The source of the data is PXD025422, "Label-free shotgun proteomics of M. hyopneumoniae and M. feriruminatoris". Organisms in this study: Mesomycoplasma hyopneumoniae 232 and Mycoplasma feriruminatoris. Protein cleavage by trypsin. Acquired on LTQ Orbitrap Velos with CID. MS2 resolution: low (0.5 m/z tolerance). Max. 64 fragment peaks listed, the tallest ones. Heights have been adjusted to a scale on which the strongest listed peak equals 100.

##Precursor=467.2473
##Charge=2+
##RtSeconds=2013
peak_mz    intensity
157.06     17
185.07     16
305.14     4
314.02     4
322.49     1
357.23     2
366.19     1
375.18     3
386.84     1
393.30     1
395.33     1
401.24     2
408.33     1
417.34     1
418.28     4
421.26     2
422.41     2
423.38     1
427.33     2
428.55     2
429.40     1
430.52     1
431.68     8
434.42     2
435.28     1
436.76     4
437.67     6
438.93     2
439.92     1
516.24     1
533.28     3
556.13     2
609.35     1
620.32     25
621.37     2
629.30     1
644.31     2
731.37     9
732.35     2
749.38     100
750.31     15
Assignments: 305.14 is y3, 418.28 is y4, 533.28 is y5, 620.32 is y6, 749.38 is y7, 375.18 is y7^2+, 431.68 is y8^2+, 185.07 is b2, 314.02 is b3, 731.37 is y7-H2O, 157.06 is a2, 621.37 is y6 13C, 750.31 is y7 13C
Peptide: AIESDLGTK
Reliability: 0.99
Alternative assignments: nothing close
Mods: none
Formula: C39H68N10O16
Calculated monoisotopic mass: 932.4815 Da
Mass error: -1.5 ppm
Share of listed intensity explained: 81%
Backbone bonds with an ion: 6 of 8
Protein's organism: Mesomycoplasma hyopneumoniae
Residues whose order the peaks leave open: G7-K9